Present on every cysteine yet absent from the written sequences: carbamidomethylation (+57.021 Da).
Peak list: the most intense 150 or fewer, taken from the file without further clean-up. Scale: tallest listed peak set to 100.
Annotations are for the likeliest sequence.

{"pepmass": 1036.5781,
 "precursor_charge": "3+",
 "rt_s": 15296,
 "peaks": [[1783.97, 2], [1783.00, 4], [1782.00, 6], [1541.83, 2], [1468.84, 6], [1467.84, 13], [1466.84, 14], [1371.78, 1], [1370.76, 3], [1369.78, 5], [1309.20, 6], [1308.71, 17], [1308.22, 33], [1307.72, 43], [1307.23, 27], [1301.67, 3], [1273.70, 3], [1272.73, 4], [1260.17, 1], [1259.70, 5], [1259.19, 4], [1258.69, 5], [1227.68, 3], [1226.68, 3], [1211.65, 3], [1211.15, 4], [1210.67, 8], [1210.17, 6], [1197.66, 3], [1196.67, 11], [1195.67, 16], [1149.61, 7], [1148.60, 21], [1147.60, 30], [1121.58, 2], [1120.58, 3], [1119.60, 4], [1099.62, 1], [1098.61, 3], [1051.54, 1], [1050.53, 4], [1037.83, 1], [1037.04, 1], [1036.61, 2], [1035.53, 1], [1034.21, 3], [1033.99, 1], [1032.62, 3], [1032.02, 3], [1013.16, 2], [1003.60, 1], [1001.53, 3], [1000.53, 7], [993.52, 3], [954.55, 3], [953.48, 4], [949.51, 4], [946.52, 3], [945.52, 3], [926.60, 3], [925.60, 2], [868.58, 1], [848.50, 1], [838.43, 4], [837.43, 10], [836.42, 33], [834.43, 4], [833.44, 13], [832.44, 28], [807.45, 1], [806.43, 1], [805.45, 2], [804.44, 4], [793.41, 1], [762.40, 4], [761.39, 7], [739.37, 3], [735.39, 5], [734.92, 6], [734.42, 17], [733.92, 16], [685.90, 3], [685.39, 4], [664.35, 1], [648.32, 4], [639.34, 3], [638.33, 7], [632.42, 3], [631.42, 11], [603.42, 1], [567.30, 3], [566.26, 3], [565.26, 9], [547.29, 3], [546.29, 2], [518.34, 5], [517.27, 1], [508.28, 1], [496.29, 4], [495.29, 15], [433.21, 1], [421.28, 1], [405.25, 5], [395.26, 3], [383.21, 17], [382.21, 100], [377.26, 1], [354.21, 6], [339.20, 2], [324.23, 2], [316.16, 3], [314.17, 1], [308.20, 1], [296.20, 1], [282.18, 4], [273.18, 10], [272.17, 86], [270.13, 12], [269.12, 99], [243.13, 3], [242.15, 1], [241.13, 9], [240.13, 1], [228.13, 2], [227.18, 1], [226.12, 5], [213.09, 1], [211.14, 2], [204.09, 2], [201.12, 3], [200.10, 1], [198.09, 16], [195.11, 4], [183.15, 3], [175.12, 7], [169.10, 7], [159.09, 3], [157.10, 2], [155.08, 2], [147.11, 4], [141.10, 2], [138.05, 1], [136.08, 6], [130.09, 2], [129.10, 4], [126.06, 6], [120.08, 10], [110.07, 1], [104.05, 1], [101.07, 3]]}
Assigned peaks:
| m/z | ion |
|---|---|
| 175.12 | y1 |
| 272.17 | y2 |
| 739.37 | y7 |
| 836.42 | y8 |
| 949.51 | y9 |
| 1272.73 | y12 |
| 1369.78 | y13 |
| 685.39 | y13++ |
| 1466.84 | y14 |
| 733.92 | y14++ |
| 807.45 | y15++ |
| 1782.00 | y17 |
| 1210.17 | y23++ |
| 1258.69 | y24++ |
| 1307.23 | y25++ |
| 198.09 | b2 |
| 269.12 | b3 |
| 382.21 | b4 |
| 495.29 | b5 |
| 241.13 | a3 |
| 354.21 | a4 |
| 141.10 | int. PA-CO |
| 169.10 | int. PA |
| 183.15 | int. LP-CO |
| 195.11 | int. PP |
| 211.14 | int. LP |
| 213.09 | int. DP |
| 226.12 | int. PQ |
| 227.18 | int. LL |
| 240.13 | int. APA |
| 282.18 | int. PAL |
| 308.20 | int. LPP |
| 316.16 | int. PAF |
| 324.23 | int. LLP |
| 395.26 | int. PALL |
| 405.25 | int. LPPP |
| 421.28 | int. LLPP |
| 517.27 | int. PPPPQ |
| 565.26 | int. PPPTGD |
| 567.30 | int. PPQML |
| 631.42 | int. PPPLLL |
| 638.33 | int. PPQMLA |
| 648.32 | int. PPPPQM |
| 101.07 | Imm-Q |
| 104.05 | Imm-M |
| 120.08 | Imm-F |
| 270.13 | b3 iso1 |
| 273.18 | y2 iso1 |
| 383.21 | b4 iso1 |
| 496.29 | b5 iso1 |
| 566.26 | int. PPPTGD iso1 |
| 632.42 | int. PPPLLL iso1 |
| 685.90 | y13++ iso1 |
| 734.42 | y14++ iso1 |
| 734.92 | y14++ iso2 |
| 837.43 | y8 iso1 |
| 838.43 | y8 iso2 |
| 1210.67 | y23++ iso1 |
| 1259.19 | y24++ iso1 |
| 1259.70 | y24++ iso2 |
| 1307.72 | y25++ iso1 |
| 1308.22 | y25++ iso2 |
| 1308.71 | y25++ iso3 |
| 1467.84 | y14 iso1 |
| 1468.84 | y14 iso2 |
| 1783.00 | y17 iso1 |
ID: (+43.01)-GPALLPPPPQMLAPAFPPPLLLPPPTGDPR
Reliability: very high, 99%
PTMs: carbamylation on the N-terminus
Chemical formula: C148H231N35O36S
Mass error: +2.7 ppm
Explained intensity: 70%
Protein: Proline-rich protein PRCC (PRCC, Q92733)
Protein's organism: Homo sapiens
Residues whose order the peaks leave open: G1-P2, P8-A13, P14-A15, P19-L21, P24-D28

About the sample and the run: The sample derives from Homo sapiens. Sample conditions: material: cell line; strain: KURAMOCHI. Peptides were generated by digestion with trypsin. Dissociation method: HCD.